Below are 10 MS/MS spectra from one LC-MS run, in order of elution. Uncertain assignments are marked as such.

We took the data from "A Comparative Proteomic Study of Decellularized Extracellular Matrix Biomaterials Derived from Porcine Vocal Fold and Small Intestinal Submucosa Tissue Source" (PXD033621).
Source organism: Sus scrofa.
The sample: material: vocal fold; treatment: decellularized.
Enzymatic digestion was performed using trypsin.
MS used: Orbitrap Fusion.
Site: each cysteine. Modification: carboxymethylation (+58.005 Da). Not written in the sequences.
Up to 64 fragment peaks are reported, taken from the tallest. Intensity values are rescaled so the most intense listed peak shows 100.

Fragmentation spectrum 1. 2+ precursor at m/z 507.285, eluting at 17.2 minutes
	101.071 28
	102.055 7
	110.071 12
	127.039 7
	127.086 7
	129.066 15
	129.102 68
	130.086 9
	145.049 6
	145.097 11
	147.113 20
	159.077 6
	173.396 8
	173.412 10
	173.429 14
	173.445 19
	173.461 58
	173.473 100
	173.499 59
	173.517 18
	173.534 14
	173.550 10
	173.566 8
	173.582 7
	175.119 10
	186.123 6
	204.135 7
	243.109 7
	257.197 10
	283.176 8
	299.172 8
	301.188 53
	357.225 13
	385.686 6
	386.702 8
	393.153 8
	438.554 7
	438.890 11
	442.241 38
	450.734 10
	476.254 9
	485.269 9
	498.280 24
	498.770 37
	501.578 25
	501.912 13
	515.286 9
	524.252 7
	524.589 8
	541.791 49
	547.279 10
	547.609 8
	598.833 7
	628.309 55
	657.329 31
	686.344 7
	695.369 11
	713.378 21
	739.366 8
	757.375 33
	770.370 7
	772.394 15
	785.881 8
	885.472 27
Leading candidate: KKEEPTPGK [99%]
Modifications: none
Explained intensity: 31%
Backbone bonds with an ion: 6 of 8
Order taken from the database: P5-T6
Annotation: {"y1": 147.113, "y2": 204.135, "y3": 301.188, "y7": 757.375, "y8": 885.472, "b2": 257.197, "b4": 515.286, "b6": 713.378, "y1-H2O": 129.102, "y1-NH3": 130.086, "y2-H2O": 186.123, "y3-H2O": 283.176, "y7-H2O": 739.366, "b6-H2O": 695.369, "p-H2O 2+": 498.280, "p-NH3 2+": 498.770, "imm E": 102.055}

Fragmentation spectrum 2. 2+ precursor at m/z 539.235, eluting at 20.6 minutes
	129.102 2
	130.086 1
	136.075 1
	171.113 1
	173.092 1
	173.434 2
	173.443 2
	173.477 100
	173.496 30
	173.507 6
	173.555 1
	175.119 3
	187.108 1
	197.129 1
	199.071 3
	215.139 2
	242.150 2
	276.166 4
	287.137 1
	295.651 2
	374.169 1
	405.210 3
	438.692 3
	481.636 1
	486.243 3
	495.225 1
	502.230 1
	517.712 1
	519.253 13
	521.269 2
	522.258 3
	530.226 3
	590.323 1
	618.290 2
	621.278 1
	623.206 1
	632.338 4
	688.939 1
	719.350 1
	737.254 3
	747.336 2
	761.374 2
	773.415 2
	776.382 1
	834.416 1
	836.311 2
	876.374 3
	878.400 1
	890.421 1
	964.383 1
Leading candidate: IGAVNCGDDR [90%]
Modifications: only the fixed ones
Explained intensity: 7%
Backbone bonds with an ion: 6 of 9
Order taken from the database: C6-D9
Annotation: {"y1": 175.119, "y5": 623.206, "y6": 737.254, "y7": 836.311, "y9": 964.383, "b2": 171.113, "b3": 242.150, "p-H2O 2+": 530.226}

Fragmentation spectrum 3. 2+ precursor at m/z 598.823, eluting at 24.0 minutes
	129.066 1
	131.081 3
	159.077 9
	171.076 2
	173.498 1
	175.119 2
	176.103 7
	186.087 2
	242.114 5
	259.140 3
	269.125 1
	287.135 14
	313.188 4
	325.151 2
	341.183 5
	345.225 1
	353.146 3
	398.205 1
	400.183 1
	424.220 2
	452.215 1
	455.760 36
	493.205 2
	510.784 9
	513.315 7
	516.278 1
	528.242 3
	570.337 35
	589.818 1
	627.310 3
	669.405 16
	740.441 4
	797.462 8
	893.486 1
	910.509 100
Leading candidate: ASPGSGGGQPLLR [90%]
Modifications: none
Explained intensity: 13%
Backbone bonds with an ion: 4 of 12
Order taken from the database: A1-S2, P3-S5, G7-L12
Annotation: {"y1": 175.119, "y7": 740.441, "y8": 797.462, "b2": 159.077, "b5": 400.183, "y11-H2O 2+": 510.784, "a2": 131.081, "p-H2O 2+": 589.818}

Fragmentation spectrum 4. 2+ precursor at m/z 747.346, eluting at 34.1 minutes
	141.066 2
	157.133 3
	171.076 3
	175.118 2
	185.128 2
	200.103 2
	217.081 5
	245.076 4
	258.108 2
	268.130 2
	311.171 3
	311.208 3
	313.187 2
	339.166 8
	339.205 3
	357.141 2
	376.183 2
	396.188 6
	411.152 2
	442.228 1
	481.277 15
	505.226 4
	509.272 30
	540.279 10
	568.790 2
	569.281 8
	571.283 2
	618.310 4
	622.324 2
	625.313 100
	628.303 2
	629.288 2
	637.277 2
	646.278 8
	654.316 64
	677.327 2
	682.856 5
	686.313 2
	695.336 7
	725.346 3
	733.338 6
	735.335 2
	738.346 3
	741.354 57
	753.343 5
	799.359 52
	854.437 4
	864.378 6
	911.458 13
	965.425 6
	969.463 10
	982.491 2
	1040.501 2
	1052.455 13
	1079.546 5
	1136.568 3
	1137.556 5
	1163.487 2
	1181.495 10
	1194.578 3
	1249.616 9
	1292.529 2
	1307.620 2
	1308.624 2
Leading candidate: LAQESTMDIENDK [90%]
Modifications: none
Explained intensity: 13%
Backbone bonds with an ion: 9 of 12
Order taken from the database: L1-A2, N11-K13
Annotation: {"y3": 376.183, "y4": 505.226, "y5": 618.310, "y6": 733.338, "y7": 864.378, "y8": 965.425, "y9": 1052.455, "y10": 1181.495, "b2": 185.128, "b3": 313.187, "b4": 442.228, "y10-H2O": 1163.487, "y11-NH3": 1292.529, "y11-H2O 2+": 646.278, "a2": 157.133}

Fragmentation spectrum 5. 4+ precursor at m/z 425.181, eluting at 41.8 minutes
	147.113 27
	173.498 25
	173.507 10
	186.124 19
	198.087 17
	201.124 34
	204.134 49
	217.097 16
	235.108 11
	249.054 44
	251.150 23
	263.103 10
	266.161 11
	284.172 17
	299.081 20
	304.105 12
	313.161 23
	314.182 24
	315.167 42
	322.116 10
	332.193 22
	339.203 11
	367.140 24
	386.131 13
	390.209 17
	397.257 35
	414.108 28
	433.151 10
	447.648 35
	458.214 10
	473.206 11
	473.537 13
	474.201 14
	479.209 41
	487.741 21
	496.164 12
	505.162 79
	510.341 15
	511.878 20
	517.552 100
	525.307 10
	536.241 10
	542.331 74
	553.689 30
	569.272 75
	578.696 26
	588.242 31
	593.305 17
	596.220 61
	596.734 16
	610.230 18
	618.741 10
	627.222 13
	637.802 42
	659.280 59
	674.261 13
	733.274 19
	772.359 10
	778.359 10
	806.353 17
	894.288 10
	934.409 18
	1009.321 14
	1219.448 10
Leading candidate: FDCHYCRDPLQGK [99%]
Modifications: only the fixed ones
Explained intensity: 42%
Backbone bonds with an ion: 10 of 12
Order taken from the database: C6-D8
Annotation: {"y1": 147.113, "y2": 204.134, "y3": 332.193, "y5": 542.331, "y8 2+": 487.741, "y9 2+": 569.272, "y10 2+": 637.802, "y11 3+": 479.209, "y12 3+": 517.552, "b2": 263.103, "b8 2+": 578.696, "b8 3+": 386.131, "b9 2+": 627.222, "y2-H2O": 186.124, "y3-H2O": 314.182, "y3-NH3": 315.167, "y5-NH3": 525.307, "a2": 235.108, "int PLQ": 339.203, "int DCH": 414.108, "int CRD": 433.151}

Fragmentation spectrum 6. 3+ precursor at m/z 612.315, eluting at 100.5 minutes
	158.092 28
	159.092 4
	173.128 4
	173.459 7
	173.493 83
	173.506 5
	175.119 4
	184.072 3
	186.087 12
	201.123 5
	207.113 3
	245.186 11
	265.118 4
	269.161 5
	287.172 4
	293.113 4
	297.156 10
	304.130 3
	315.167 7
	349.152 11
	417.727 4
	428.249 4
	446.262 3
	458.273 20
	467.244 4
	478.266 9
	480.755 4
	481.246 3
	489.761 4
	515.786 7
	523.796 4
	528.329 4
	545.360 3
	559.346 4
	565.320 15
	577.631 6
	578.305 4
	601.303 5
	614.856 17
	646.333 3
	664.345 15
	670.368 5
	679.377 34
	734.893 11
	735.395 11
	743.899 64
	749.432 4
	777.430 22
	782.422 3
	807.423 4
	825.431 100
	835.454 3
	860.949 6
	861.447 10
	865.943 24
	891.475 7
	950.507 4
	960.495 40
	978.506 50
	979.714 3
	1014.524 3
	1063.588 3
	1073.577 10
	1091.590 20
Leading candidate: NAYEEVVDQLETLRR [99%]
Modifications: none
Explained intensity: 46%
Backbone bonds with an ion: 9 of 14
Order taken from the database: Q9-R14
Annotation: {"y1": 175.119, "y7 2+": 458.273, "y8 2+": 515.786, "y9 2+": 565.320, "y10 2+": 614.856, "y11 2+": 679.377, "y12 2+": 743.899, "y13 2+": 825.431, "y14 2+": 860.949, "b2": 186.087, "b3": 349.152, "y4-NH3": 528.329, "y11-H2O 2+": 670.368, "y12-H2O 2+": 734.893, "a2": 158.092, "int YE-CO": 265.118, "int YE": 293.113, "y12-H2O 2+ M+1": 735.395, "y14 2+ M+1": 861.447}

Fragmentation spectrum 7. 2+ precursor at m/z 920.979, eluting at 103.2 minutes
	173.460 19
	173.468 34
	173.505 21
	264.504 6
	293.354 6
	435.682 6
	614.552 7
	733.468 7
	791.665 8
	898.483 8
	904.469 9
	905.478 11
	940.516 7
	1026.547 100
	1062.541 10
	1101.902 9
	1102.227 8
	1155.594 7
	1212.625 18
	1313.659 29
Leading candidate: LDVSITGEPPPVATWMK [90%]
Modifications: none
Explained intensity: 47%
Backbone bonds with an ion: 4 of 16
Order taken from the database: L1-I5, P9-K17
Annotation: {"y9": 1026.547, "y10": 1155.594, "y11": 1212.625, "y12": 1313.659}

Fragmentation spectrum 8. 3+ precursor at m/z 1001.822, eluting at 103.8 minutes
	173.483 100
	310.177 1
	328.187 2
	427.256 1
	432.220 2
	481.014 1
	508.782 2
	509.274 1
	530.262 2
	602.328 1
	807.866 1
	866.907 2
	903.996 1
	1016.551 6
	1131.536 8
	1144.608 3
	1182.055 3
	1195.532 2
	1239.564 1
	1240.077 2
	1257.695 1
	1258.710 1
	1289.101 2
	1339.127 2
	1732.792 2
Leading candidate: EVVVVDTPGIFDPEVQEEDTVKEICR [60%]
Annotation: {"y14": 1732.792, "y14 2+": 866.907, "y19 2+": 1131.536, "y20 2+": 1182.055, "y21 2+": 1239.564, "y22 2+": 1289.101, "b3": 328.187, "b4": 427.256, "b3-H2O": 310.177}

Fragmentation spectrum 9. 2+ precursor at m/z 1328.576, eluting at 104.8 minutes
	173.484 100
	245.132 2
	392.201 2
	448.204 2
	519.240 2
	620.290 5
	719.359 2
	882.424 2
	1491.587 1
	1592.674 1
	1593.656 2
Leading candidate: IMFINNCGLTDDSEYYVTAGDEK [90%]
Modifications: only the fixed ones
Explained intensity: 16%
Backbone bonds with an ion: 8 of 22
Order taken from the database: I1-M2, I4-L9, T10-Y15, G20-K23
Annotation: {"y4": 448.204, "y5": 519.240, "y6": 620.290, "y7": 719.359, "y8": 882.424, "y14": 1592.674, "b2": 245.132, "b3": 392.201, "b14-H2O": 1593.656}

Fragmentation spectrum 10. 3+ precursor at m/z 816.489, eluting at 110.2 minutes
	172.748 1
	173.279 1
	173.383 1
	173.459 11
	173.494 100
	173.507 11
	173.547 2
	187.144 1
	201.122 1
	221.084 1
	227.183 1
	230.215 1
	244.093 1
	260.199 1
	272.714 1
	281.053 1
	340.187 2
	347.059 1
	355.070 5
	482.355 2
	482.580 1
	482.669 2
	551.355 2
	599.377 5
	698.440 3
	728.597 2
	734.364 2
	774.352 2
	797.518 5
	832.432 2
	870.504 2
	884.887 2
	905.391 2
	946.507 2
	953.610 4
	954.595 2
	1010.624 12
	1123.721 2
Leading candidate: IKPTTLQVENISIGGVVVPLELK [90%]
Modifications: none
Explained intensity: 16%
Backbone bonds with an ion: 7 of 22
Source protein: CB1 cannabinoid receptor-interacting protein 1 (CNRIP1, A0A4X1WA04)
Position in protein: 52-74
Species: Sus scrofa
Order taken from the database: I1-S12, G15-V16, P19-E21, L22-K23
Annotation: {"y2": 260.199, "y5": 599.377, "y6": 698.440, "y7": 797.518, "y9": 953.610, "y10": 1010.624, "y11": 1123.721}